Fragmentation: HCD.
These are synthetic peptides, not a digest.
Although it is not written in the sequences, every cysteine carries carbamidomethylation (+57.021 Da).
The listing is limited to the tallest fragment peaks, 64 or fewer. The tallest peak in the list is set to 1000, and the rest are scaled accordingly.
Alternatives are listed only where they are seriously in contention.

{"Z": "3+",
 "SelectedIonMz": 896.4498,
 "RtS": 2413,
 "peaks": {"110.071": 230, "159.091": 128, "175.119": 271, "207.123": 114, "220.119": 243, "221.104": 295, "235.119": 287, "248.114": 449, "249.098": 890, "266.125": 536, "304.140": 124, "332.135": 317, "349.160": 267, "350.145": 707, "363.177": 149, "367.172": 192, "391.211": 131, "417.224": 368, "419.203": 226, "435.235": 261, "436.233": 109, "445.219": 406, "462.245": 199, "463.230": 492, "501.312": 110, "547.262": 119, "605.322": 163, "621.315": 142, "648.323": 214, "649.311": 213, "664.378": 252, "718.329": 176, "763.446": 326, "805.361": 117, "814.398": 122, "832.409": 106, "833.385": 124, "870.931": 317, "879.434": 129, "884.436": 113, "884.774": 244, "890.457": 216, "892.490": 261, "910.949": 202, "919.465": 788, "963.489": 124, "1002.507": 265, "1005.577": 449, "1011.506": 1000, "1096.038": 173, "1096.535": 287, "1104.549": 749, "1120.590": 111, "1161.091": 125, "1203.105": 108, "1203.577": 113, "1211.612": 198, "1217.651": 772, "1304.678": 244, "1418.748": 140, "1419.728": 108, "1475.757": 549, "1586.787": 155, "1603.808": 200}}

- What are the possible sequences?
  QHTIWPSPHQGNSPDLEVYNVIR - 99%

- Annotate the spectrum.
  m/z 110.071: immonium H
m/z 159.091: immonium W
m/z 175.119: y1
m/z 207.123: internal PH-28
m/z 235.119: internal PH
m/z 248.114: b2-18
m/z 249.098: b2-17
m/z 266.125: b2
m/z 349.160: b3-18
m/z 350.145: b3-17
m/z 363.177: internal PHQ
m/z 367.172: b3
m/z 419.203: internal PSPH
m/z 462.245: b4-18
m/z 463.230: b4-17
m/z 501.312: y4
m/z 547.262: internal PSPHQ
m/z 648.323: b5-18
m/z 649.311: b5-17
m/z 664.378: y5
m/z 763.446: y6
m/z 832.409: b7-18
m/z 833.385: b7-17
m/z 870.931: y15^2
m/z 890.457: parent-18^3
m/z 892.490: y7
m/z 910.949: y16-17^2
m/z 919.465: y16^2
m/z 1002.507: y18-18^2
m/z 1005.577: y8
m/z 1011.506: y18^2
m/z 1096.038: y19-17^2
m/z 1096.535: y19-17^2 iso1
m/z 1104.549: y19^2
m/z 1120.590: y9
m/z 1161.091: y20^2
m/z 1203.105: y21-17^2
m/z 1211.612: y21^2
m/z 1217.651: y10
m/z 1304.678: y11
m/z 1418.748: y12
m/z 1475.757: y13
m/z 1586.787: y14-17
m/z 1603.808: y14

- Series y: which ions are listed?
  y1, y4, y5, y6, y7, y8, y9, y10, y11, y12, y13, y14, y15, y16, y18, y19, y20 and y21.

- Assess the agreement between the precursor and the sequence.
  The error is +0.9 ppm relative to the theoretical m/z of 896.4490.

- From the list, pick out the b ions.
  b2 and b3.

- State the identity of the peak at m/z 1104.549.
  m/z 1104.549 is y19^2: the last 19 residues (WPSPHQGNSPDLEVYNVIR), charge 2+.